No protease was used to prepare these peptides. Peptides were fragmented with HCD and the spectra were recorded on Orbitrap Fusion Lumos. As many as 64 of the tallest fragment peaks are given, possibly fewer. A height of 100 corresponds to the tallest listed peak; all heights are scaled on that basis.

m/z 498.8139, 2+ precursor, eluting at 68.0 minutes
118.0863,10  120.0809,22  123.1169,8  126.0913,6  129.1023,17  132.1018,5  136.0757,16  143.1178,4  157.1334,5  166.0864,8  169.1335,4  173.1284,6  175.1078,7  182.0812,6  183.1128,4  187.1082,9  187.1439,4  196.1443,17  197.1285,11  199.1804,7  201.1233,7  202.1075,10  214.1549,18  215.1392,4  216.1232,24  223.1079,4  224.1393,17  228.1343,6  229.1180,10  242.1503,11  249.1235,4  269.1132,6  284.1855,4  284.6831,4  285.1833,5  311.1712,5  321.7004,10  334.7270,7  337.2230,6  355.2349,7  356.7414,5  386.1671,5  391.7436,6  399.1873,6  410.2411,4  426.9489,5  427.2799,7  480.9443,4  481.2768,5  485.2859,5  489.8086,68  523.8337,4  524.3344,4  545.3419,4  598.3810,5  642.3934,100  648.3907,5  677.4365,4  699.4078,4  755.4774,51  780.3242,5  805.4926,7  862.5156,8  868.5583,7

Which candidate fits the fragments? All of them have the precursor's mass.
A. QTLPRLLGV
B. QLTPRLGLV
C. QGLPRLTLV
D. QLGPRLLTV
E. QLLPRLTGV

E
For the b and y ions, the match counts are 3 for A, 4 for B, 2 for C, 4 for D and 9 for E.

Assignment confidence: 98%
Peak assignments: y1 (118.0863) | y2 (175.1078) | y5 (545.3419) | y6 (642.3934) | y6(2+) (321.7004) | y7 (755.4774) | y8 (868.5583) | b2 (242.1503) | b3 (355.2349) | b2-18 (224.1393) | b3-18 (337.2230) | b7-17 (805.4926) | b8-17 (862.5156) | a2 (214.1549) | parent-18(2+) (489.8086) | int. LT-28 (187.1439) | int. LT-18 (197.1285) | int. LT (215.1392)